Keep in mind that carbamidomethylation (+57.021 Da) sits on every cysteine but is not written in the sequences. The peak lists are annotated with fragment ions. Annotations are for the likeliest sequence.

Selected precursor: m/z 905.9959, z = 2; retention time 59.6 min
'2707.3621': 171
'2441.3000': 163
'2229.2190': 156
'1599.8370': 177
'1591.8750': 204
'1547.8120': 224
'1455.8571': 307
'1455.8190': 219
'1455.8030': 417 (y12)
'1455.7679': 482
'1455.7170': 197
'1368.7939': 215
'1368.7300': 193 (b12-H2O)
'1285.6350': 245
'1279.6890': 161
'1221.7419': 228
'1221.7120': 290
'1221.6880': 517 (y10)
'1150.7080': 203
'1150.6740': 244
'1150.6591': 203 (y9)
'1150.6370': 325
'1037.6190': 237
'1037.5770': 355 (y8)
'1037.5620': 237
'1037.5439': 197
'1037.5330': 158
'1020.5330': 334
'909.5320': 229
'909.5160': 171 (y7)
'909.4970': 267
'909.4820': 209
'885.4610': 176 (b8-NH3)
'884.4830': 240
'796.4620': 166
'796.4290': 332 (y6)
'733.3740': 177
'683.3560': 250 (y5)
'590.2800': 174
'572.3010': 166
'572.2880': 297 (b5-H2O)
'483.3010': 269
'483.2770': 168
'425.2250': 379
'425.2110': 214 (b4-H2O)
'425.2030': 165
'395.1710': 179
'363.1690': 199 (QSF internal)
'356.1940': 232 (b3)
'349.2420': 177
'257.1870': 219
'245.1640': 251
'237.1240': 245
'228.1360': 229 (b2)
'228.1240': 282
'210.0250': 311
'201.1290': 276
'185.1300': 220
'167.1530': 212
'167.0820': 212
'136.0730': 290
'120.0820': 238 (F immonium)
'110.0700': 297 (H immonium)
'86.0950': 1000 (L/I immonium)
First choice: (carb)-ALQSFALQLLEEHLR
Confidence: leaning
Also possible: none in contention

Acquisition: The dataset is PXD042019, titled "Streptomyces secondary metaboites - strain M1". Biological source: Streptomyces globisporus. A Streptomyces globisporus isolate (strain M1) from the rhizosphere of a traditional medicinal plant was characterised as a source of antimicrobial secondary metabolites. Its intracellular proteome from mycelium of a three-day broth culture was profiled by a single label-free shotgun proteomics run. Sample details: strain: M1 (rhizosphere isolate); material: mycelium (intracellular proteins); time: 3 days; extract: tryptic/Lys-C peptides of TCA-precipitated protein. The proteins were cleaved with trypsin. Run on TripleTOF 5600.